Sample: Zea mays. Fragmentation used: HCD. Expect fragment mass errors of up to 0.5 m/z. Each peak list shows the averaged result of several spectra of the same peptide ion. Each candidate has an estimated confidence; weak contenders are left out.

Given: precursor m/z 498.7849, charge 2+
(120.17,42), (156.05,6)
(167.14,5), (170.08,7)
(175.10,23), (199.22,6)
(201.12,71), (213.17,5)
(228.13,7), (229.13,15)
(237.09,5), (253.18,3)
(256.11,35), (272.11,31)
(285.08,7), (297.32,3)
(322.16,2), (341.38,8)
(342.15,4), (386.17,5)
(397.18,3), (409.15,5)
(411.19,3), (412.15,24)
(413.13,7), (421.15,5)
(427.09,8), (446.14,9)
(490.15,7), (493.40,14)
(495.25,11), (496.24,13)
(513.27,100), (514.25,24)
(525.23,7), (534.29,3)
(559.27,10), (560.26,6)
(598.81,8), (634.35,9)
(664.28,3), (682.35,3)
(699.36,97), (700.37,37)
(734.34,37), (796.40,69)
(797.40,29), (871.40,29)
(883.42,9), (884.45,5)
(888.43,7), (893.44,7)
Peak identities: y1 +R at 175.10; y2 +P at 272.11; y4 +QI at 513.27; y5 +W at 699.36; y6 +P at 796.40; y7 +S at 883.42; b2 +LS at 201.12; y4-H2O at 495.25; y4-NH3 at 496.24; y5-NH3 at 682.35; y4 iso1 at 514.25; y5 iso1 at 700.37; y6 iso1 at 797.40; y7 iso1 at 884.45
Ranked matches:
* LSPWQIPR, probability 99%
Modifications: none
Bonds covered: 6 of 7